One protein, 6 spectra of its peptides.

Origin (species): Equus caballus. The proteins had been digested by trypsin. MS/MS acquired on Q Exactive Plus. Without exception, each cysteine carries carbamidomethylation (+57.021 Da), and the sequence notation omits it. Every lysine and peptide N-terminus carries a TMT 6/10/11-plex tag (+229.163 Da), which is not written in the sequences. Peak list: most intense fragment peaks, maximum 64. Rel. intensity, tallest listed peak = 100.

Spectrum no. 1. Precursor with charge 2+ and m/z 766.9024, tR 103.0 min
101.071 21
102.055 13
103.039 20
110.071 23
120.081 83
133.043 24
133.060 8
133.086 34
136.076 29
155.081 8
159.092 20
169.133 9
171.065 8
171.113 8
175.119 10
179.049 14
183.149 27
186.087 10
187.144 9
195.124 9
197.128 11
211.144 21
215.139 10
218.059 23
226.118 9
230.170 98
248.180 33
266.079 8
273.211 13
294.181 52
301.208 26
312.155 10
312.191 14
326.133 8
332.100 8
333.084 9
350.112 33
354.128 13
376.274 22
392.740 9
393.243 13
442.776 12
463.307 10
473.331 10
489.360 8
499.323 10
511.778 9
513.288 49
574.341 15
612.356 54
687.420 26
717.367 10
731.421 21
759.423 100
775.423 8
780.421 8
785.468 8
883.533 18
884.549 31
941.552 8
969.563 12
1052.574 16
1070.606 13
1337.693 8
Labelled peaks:
- imm(F), 120.081
- imm(C(cam)), 133.043
- y1, 133.060
- whole tag, 230.170
- a1, 273.211
- internal PLT-H2O, 294.181
- b1, 301.208
- internal PDV, 312.155
- internal PLT, 312.191
- y3-H2O, 332.100
- y3-NH3, 333.084
- y3, 350.112
- b3, 513.288
- b4, 612.356
- b5, 759.423
- b7, 969.563
- b8, 1070.606
Top candidate: APDVFPLTICGN, 0.99

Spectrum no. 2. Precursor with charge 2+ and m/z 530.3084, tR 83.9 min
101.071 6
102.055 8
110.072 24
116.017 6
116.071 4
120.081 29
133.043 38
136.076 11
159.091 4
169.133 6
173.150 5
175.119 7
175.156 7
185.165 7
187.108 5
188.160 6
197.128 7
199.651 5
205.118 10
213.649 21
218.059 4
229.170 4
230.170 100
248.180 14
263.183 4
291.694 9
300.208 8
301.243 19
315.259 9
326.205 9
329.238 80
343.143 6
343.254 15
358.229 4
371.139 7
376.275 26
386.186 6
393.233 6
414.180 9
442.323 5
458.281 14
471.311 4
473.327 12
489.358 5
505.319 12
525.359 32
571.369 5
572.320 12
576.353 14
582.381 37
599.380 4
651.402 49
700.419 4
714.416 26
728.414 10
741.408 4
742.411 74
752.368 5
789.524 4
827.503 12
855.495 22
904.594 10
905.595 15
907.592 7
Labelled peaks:
- imm(C(cam)), 133.043
- y2-H2O, 187.108
- y2, 205.118
- whole tag, 230.170
- a1, 301.243
- b1, 329.238
- internal PVGC, 414.180
- b3, 525.359
- b4, 582.381
- a5, 714.416
- b5, 742.411
- a6, 827.503
- b6, 855.495
Top candidate: VPVGCLVS, 0.98

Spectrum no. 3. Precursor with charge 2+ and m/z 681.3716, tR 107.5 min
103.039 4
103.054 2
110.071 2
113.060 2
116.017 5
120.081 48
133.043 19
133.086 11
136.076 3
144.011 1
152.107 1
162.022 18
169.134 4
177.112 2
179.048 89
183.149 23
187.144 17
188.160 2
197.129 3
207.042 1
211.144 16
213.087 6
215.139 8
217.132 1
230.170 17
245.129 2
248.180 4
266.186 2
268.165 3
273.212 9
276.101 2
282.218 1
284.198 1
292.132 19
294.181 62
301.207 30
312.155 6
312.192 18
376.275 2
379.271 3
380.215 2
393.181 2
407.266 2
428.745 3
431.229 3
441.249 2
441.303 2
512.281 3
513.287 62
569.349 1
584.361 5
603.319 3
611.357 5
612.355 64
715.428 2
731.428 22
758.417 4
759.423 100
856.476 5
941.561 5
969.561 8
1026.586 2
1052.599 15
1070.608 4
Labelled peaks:
- imm(F), 120.081
- imm(C(cam)), 133.043
- y1, 179.048
- internal PL-CO, 183.149
- internal LT-CO, 187.144
- internal LT-H2O, 197.129
- internal PL, 211.144
- internal PD, 213.087
- internal LT, 215.139
- internal FP-CO, 217.132
- whole tag, 230.170
- internal FP, 245.129
- a1, 273.212
- y2, 292.132
- internal PLT-H2O, 294.181
- b1, 301.207
- internal PDV, 312.155
- internal PLT, 312.192
- y3, 393.181
- b3, 513.287
- a4, 584.361
- y5, 603.319
- b4, 612.355
- a5, 731.428
- b5, 759.423
- b6, 856.476
- a7, 941.561
- b7, 969.561
- b8-H2O, 1052.599
- b8, 1070.608
Top candidate: APDVFPLTIC, 0.99

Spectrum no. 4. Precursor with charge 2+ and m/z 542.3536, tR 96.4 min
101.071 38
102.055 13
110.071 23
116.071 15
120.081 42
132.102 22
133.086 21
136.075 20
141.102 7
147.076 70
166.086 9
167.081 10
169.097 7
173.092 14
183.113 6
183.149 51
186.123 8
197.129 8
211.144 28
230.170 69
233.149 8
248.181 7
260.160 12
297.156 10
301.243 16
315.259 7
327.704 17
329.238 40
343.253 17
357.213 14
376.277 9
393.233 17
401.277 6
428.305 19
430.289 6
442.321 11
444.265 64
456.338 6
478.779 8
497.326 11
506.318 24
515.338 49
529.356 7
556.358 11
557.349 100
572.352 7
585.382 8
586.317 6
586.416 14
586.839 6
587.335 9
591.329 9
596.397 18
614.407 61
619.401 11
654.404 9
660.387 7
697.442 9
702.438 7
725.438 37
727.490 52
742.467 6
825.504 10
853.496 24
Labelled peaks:
- imm(Q), 101.071
- y1, 147.076
- whole tag, 230.170
- y2, 260.160
- a1, 301.243
- b1, 329.238
- y3, 357.213
- b2, 428.305
- b3-H2O, 497.326
- b3, 515.338
- b4-H2O, 596.397
- b4, 614.407
- b5, 727.490
Top candidate: VVSVLPIQ, 0.99

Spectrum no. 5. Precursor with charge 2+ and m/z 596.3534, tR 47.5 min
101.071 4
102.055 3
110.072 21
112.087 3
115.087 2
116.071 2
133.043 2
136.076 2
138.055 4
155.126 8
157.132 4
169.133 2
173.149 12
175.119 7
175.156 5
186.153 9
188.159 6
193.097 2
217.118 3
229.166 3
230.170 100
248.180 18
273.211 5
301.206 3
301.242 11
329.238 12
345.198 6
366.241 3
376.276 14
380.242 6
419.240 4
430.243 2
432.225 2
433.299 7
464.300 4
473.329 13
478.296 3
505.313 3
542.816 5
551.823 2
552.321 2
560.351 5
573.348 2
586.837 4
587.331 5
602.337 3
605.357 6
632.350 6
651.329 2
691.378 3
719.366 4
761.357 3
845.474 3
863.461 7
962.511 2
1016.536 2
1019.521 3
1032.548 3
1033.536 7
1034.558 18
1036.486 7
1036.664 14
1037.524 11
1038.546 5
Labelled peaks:
- imm(E), 102.055
- whole tag, 230.170
- a1, 301.242
- b1, 329.238
- y4^2, 345.198
- y1, 376.276
- y2, 473.329
- y3, 560.351
- b4, 632.350
- a5, 691.378
- b5, 719.366
- y6, 863.461
Top candidate: VSSESPK, 0.95

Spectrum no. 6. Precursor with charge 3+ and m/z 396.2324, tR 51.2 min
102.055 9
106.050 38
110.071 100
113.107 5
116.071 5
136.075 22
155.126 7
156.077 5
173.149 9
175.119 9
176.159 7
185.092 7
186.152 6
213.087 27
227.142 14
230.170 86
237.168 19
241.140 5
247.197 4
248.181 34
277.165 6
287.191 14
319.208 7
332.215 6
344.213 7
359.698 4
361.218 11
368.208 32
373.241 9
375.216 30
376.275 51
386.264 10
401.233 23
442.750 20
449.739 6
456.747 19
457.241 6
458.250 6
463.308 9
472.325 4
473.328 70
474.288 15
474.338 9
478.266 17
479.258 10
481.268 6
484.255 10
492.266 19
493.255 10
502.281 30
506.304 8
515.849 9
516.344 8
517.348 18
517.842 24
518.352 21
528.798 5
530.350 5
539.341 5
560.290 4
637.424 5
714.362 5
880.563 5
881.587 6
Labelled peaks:
- whole tag, 230.170
- y2^2, 237.168
- b1, 287.191
- a2, 373.241
- y1, 376.275
- b2, 401.233
- y2, 473.328
- a3, 474.288
- b3, 502.281
- b5, 714.362
Top candidate: GNTPDPK, 0.95

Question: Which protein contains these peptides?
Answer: Immunoglobulin heavy constant mu (IGHM, H9GZQ9).

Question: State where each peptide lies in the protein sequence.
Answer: VSSESPK (128-134), APDVFPLTIC (135-144), APDVFPLTICGN (135-146), GNTPDPK (145-151), VPVGCLVS (152-159), VVSVLPIQ (309-316).

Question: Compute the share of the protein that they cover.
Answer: The sequence coverage is 40 of 525 residues, equal to 8%.